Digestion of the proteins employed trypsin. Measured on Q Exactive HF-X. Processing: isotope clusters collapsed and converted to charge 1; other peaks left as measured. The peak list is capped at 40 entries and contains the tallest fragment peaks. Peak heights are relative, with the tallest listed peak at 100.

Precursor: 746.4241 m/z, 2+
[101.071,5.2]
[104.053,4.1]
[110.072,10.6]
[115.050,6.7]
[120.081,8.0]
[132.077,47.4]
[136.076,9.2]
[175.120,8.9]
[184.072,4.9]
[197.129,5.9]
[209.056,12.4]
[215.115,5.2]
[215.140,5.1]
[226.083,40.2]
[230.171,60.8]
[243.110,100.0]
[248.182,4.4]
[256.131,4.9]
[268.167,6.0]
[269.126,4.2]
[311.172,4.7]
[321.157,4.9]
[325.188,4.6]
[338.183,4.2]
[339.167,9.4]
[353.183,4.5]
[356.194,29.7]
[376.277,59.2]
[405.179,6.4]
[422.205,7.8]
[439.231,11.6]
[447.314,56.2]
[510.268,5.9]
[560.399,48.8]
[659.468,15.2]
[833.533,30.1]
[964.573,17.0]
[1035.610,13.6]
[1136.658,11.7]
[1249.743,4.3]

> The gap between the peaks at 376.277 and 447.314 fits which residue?
It works out to 71.037, which fits alanine (A) (residue mass 71.037).

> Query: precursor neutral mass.
1490.834 Da, from (m/z − 1.00728) × 2.

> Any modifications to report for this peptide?
Reportable modification: yes; a TMT 6/10/11-plex tag on K12.

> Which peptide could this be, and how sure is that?
NQLTAMSSVLAK[TMT6plex] (almost certain)

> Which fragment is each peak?
101.071 Imm-Q, 104.053 Imm-M, 197.129 int. LT-H2O, 215.115 a2+, 215.140 int. LT, 226.083 b2-NH3+, 230.171 cleaved tag, 243.110 b2+, 338.183 b3-H2O+, 339.167 b3-NH3+, 356.194 b3+, 376.277 y1+, 405.179 int. MSSV, 439.231 b4-H2O+, 447.314 y2+, 510.268 b5-H2O+, 560.399 y3+, 659.468 y4+, 833.533 y6+, 964.573 y7+, 1035.610 y8+, 1136.658 y9+, 1249.743 y10+

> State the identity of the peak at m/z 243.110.
The peak at m/z 243.110 comes from b2+, that is, the first 2 residues (NQ), charge 1+.

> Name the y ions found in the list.
y1, y2, y3, y4, y6, y7, y8, y9 and y10.

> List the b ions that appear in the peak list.
b2 and b3.

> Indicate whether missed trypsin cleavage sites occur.
Zero missed sites.